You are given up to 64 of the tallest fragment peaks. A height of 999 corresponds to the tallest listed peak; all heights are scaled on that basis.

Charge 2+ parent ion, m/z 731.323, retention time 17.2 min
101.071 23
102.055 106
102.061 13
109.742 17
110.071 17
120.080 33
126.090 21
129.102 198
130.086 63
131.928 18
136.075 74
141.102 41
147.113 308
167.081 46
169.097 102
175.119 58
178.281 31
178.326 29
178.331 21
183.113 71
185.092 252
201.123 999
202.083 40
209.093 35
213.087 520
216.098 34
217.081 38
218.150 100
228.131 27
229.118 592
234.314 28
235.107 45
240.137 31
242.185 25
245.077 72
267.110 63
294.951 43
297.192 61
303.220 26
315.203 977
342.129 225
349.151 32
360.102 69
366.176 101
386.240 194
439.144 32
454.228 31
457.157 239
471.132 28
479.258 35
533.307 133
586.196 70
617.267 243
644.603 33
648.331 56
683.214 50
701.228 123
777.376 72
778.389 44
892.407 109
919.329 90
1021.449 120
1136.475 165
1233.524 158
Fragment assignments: 147.113 [y(1)]; 218.150 [y(2)]; 315.203 [y(3)]; 386.240 [y(4)]; 533.307 [y(5)]; 648.331 [y(6)]; 777.376 [y(7)]; 892.407 [y(8)]; 1021.449 [y(9)]; 1136.475 [y(10)]; 1233.524 [y(11)]; 617.267 [y(11)++]; 229.118 [b(2)]; 129.102 [y(1)-H2O]; 130.086 [y(1)-NH3]; 297.192 [y(3)-H2O]; 201.123 [a(2)]; 141.102 [int. AP-CO]; 169.097 [int. AP]; 185.092 [int. PD-CO]; 213.087 [int. PD]; 217.081 [int. DE-CO]; 240.137 [int. APA]; 245.077 [int. DE]; 342.129 [int. EPD]; 360.102 [int. DED]; 457.157 [int. PDED]; 586.196 [int. PDEDE]; 701.228 [int. PDEDED]; 102.055 [immonium E]; 120.080 [immonium F]
Assignment: VEPDEDEDFAPAK
How sure: 0.99
Modified residues: none | Elemental formula: C63H92N14O26 | Calculated monoisotopic mass: 1460.6307 Da | Matched intensity: 83% | Source protein: DNA topoisomerase I (top1.2.S, A0A1L8GF75) | Protein positions: 107-119 | Species: Xenopus laevis | Precursor neutral mass: 1460.631 Da | Order not fixed by the main ion series: V1-E2

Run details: organism=Xenopus laevis. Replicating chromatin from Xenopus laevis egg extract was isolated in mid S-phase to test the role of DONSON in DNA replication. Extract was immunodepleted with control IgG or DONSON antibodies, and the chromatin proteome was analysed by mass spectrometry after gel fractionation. Chromatin isolated, run 1 cm on 5-20% gradient gel, cut into 10 bands, in-gel trypsin digestion, nano LC-MS/MS 30 min gradient on Orbitrap Fusion Lumos, data-dependent acquisition. The sample: material: egg extract replicating chromatin; fraction: band 06. Protein digestion was performed with trypsin. The peptides were measured on Orbitrap Fusion Lumos.